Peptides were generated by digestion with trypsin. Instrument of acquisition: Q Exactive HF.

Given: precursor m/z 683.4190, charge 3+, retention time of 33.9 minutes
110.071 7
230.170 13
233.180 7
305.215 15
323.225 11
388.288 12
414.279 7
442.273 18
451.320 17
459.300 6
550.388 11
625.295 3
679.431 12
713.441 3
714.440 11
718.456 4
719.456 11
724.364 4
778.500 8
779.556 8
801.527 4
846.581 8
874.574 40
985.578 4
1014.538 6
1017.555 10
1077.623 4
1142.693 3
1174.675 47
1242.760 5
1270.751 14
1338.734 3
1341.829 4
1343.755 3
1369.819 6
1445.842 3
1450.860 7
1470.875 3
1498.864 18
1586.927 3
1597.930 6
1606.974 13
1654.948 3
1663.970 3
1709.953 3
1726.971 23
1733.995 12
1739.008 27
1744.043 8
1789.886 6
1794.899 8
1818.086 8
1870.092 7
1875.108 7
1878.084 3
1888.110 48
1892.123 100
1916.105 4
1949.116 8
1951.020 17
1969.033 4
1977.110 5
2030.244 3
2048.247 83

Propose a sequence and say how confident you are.
[TMTpro]-HK[TMTpro]PGGGQVEVK[TMTpro]
Estimated confidence: secure, 99%
Lower-ranked matches: nothing close

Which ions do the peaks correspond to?
451.320 = y1+; 550.388 = y2+; 679.431 = y3+; 778.500 = y4+; 1077.623 = y8+; 1174.675 = y9+; 1606.974 = y10+; 442.273 = b1+; 874.574 = b2+; 1142.693 = b6+; 1270.751 = b7+; 1369.819 = b8+; 1498.864 = b9+; 1597.930 = b10+; 414.279 = a1+; 846.581 = a2+; 1242.760 = a7+; 1341.829 = a8+; 1470.875 = a9+; 2048.247 = parent+; 110.071 = Imm-H; 305.215 = whole tag

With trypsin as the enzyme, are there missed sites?
No missed cleavages.

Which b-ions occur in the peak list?
b1, b2, b6, b7, b8, b9 and b10.

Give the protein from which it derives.
Microtubule-associated protein tau (Mapt, P19332), residues 641 to 651; it is shared, with other genes numbering 1.